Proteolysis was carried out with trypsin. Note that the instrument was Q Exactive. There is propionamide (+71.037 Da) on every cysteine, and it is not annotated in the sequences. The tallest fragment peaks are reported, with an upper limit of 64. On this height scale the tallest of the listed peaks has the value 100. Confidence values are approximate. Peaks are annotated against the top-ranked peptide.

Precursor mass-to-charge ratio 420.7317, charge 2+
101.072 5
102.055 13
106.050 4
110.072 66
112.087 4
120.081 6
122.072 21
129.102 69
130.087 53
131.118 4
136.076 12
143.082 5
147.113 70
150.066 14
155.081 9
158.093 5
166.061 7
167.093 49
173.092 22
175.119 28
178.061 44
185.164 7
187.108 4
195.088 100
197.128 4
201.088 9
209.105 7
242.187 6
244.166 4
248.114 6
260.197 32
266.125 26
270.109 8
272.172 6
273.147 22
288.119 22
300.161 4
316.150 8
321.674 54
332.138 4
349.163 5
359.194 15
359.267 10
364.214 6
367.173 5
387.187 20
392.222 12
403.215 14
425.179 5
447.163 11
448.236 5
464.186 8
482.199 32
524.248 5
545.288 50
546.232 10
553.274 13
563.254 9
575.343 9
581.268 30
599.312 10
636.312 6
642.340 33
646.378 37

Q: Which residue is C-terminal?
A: K (lysine).

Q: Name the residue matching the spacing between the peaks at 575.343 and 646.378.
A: The gap equals 71.035 and corresponds to alanine (A), which has a residue mass of 71.037.

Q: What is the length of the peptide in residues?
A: 8 residues in total.

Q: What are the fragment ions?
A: y1 = 147.113; y2 = 260.197; y3 = 359.267; y5 = 575.343; y6 = 646.378; b2 = 195.088; b3 = 266.125; b5 = 482.199; b6 = 581.268; y1-H2O = 129.102; y1-NH3 = 130.087; y2-H2O = 242.187; b3-H2O = 248.114; b5-H2O = 464.186; b6-H2O = 563.254; a2 = 167.093; a6 = 553.274; internal AE-CO = 173.092; internal SV = 187.108; internal AE = 201.088; internal AES-H2O = 270.109; internal AES = 288.119; internal ESV = 316.150; internal AESV = 387.187; imm(E) = 102.055; imm(H) = 110.072

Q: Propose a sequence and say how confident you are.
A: HGAESVIK - high; or GHAESVIK - very low
The peaks leave doubt about the order of one residue pair.

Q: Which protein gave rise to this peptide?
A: Myb-like domain-containing protein (PIB30_012883, A0ABU6W5T4, Stylosanthes scabra), residues 195 to 202; number of other genes with the same peptide: 1.

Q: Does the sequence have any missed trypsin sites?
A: No, none.

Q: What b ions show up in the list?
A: b2, b3, b5 and b6.